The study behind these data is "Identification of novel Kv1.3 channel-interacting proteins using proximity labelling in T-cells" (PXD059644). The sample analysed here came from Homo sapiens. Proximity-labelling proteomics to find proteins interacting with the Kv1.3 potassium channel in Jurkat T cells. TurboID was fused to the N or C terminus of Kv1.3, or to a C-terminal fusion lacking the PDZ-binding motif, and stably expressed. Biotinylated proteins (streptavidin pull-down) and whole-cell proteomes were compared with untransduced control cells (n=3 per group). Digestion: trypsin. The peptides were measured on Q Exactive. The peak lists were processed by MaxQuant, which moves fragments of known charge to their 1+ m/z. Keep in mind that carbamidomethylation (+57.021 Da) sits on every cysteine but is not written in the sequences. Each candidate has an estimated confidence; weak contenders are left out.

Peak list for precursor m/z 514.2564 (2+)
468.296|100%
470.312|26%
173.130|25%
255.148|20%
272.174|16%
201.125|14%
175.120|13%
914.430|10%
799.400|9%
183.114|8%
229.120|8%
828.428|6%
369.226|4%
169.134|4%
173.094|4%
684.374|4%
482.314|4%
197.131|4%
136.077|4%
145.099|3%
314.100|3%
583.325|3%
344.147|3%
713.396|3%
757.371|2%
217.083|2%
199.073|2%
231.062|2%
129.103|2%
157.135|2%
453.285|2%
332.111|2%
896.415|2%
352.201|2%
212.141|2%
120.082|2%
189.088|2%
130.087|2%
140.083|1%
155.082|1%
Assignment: LDDTDPVPR, almost certain
Formula: C43H70N12O17; Precursor mass error: +0.1 ppm; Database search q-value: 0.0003; Protein: Synaptosomal-associated protein 29 (SNAP29, O95721)
Labelled peaks:
y1: 175.120
y2: 272.174
y4: 468.296
y5: 583.325
y6: 684.374
y7: 799.400
y8: 914.430
b2: 229.120
b3: 344.147
y2-NH3: 255.148
y8-H2O: 896.415
a2: 201.125
PV-CO internal: 169.134
DT-CO internal: 189.088
PV internal: 197.131
DT-H2O internal: 199.073
DT internal: 217.083
DD internal: 231.062
DDT-H2O internal: 314.100
DDT internal: 332.111